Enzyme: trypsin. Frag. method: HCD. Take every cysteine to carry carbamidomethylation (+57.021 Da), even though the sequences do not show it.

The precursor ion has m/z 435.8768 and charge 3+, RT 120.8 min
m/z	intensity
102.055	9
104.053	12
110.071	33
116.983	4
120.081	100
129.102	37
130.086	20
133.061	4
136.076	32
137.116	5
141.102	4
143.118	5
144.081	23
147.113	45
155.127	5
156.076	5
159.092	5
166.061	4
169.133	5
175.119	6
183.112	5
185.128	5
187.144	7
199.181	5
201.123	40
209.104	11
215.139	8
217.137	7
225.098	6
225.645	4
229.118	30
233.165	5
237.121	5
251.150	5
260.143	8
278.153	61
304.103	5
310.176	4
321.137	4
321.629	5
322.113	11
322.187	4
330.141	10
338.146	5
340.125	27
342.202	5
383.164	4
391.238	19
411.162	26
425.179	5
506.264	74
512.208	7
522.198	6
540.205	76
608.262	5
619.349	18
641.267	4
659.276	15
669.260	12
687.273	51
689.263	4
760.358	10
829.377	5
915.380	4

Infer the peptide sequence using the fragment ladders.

The precursor, m/z 435.8768 with charge state 3+, has neutral mass 1304.609 Da.

The y ions, taken from the C-terminus, build up from water plus a proton (19.018):
y1 147.113: +128.095 = K
y2 278.153: +131.040 = M
y3 391.238: +113.085 = L/I
y4 506.264: +115.026 = D
y5 619.349: +113.085 = L/I
Remaining mass between the last y ion and MH+: 686.27 = residues not identified by this step

b ladder from the N-terminus, baseline proton = 1.007:
b? 340.125: +339.118 = residues not identified by this step
b? 411.162: +71.037 = A
b? 540.205: +129.043 = E
b? 687.273: +147.068 = F
b? 915.380: +228.107 = a gap (could be D + L/I, or E + V, or M + P, in either order)
Step from the final b ion to the whole peptide (MH+ - H2O): 372.23 = residues not identified by this step

That gives [339.118]AEFLDLMK; these steps do not settle the rest. L stands for leucine or isoleucine, which have the same mass.

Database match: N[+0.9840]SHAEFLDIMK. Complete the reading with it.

N[+0.9840]SH accounts for the 339.118 gap (calc. 339.118).
Total: 1304.607 Da calculated, 1304.609 Da from the precursor.

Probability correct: 0.99
Peak annotations: 147.113 y1, 278.153 y2, 391.238 y3, 506.264 y4, 619.349 y5, 310.176 y5^2, 340.125 b3, 411.162 b4, 540.205 b5, 687.273 b6, 915.380 b8, 129.102 y1-18, 130.086 y1-17, 260.143 y2-18, 322.113 b3-18, 522.198 b5-18, 669.260 b6-18, 383.164 a4, 512.208 a5, 659.276 a6, 201.123 internal LD-28, 209.104 internal HA, 225.098 internal SH, 229.118 internal LD, 338.146 internal HAE, 342.202 internal LDI, 425.179 internal SHAE, 102.055 imm(E), 104.053 imm(M), 110.071 imm(H), 120.081 imm(F)